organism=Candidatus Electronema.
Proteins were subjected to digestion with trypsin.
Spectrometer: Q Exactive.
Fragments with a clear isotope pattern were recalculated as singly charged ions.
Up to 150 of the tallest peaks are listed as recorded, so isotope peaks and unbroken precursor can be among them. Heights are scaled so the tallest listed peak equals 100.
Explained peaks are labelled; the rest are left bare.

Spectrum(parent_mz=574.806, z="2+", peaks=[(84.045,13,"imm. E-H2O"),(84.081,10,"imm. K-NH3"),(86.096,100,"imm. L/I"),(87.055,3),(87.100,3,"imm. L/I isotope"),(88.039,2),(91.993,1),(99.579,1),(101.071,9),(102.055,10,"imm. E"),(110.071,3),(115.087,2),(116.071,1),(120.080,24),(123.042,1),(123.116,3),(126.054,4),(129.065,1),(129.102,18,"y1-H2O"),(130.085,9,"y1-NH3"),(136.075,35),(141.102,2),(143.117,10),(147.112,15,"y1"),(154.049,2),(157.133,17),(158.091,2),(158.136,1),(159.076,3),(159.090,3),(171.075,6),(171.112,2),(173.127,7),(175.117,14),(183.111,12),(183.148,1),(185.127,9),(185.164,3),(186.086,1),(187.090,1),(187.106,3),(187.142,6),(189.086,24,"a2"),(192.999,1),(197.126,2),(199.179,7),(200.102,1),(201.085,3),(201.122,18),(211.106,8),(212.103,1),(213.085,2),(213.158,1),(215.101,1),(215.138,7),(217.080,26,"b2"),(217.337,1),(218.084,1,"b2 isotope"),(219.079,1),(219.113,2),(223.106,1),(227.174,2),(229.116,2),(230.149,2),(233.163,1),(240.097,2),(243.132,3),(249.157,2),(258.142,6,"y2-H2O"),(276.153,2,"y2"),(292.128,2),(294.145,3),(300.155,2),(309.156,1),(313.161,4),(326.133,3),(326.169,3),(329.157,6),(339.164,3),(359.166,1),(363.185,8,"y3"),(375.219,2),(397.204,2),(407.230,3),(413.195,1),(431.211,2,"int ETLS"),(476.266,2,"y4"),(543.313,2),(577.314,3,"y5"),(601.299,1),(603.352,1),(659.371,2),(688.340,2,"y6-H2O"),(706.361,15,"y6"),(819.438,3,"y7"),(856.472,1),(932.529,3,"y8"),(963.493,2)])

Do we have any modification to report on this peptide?
No modifications to list.

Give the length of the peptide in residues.
10 residues long.

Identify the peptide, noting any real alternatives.
SELIETLSEK
Posterior probability: 0.99

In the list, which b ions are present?
b2.